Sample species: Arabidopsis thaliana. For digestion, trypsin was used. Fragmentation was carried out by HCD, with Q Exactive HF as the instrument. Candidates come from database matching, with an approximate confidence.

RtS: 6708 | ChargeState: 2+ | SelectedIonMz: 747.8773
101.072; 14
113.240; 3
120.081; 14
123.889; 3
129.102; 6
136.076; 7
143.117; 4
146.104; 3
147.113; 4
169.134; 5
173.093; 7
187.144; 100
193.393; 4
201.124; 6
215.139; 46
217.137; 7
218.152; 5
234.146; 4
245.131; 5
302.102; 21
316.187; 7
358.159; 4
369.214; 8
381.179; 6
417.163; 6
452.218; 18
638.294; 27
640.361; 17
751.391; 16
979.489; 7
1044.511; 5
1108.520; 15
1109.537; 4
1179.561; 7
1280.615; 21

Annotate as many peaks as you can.
- 129.102: y1-H2O
- 147.113: y1
- 173.093: TA internal
- 187.144: a2
- 215.139: b2
- 234.146: y2
- 316.187: b3
- 358.159: EDI internal
- 369.214: b4-H2O
- 381.179: y3
- 417.163: TAED internal
- 452.218: y4
- 638.294: y5
- 979.489: y8
- 1108.520: y9
- 1179.561: y10
- 1280.615: y11

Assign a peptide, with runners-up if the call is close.
#1 TITAEDILWAM(+15.99)SK: 0.99